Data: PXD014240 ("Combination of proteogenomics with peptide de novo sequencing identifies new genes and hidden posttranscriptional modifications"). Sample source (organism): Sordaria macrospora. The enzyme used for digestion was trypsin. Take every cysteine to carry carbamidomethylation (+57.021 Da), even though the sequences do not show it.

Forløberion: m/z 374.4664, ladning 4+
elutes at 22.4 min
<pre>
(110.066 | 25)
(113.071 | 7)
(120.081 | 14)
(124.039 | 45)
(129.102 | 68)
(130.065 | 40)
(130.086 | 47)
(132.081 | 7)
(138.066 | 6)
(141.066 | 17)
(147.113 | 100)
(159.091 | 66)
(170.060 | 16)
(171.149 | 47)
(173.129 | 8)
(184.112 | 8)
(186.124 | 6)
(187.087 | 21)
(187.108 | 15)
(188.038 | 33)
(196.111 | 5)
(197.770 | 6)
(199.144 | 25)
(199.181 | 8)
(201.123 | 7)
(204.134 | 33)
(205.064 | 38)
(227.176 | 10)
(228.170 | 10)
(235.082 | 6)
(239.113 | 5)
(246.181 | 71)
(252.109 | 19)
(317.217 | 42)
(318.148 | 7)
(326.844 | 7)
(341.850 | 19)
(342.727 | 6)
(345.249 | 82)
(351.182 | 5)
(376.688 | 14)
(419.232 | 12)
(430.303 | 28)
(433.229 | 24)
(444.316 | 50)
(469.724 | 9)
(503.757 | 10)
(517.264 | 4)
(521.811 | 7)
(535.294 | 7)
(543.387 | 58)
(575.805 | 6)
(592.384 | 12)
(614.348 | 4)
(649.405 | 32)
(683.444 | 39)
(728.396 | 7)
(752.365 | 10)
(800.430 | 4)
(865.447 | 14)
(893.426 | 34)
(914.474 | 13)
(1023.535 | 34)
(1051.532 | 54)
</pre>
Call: HNKKEDLWVVVK, probability 99%
Modified residues: none
Calculated monoisotopic mass: 1493.8354 Da
Bond coverage: 7 of 11
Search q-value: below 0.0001
Source protein: fumarate reductase (NADH) (SMACR_05782, A0A8S8ZKZ3)
Location: 542-553
Precursor neutral mass: 1493.836 Da
Explained peaks: y1-H2O = 129.102; y1-NH3 = 130.086; y1 = 147.113; W immonium = 159.091; y3^2 = 173.129; y2-H2O = 228.170; b2-NH3 = 235.082; y2 = 246.181; b2 = 252.109; y3 = 345.249; b8^3 = 351.182; b6^2 = 376.688; b7^2 = 433.229; y4 = 444.316; b8-H2O^2 = 517.264; b9^2 = 575.805; b6 = 752.365; b7 = 865.447; a8 = 1023.535; b8 = 1051.532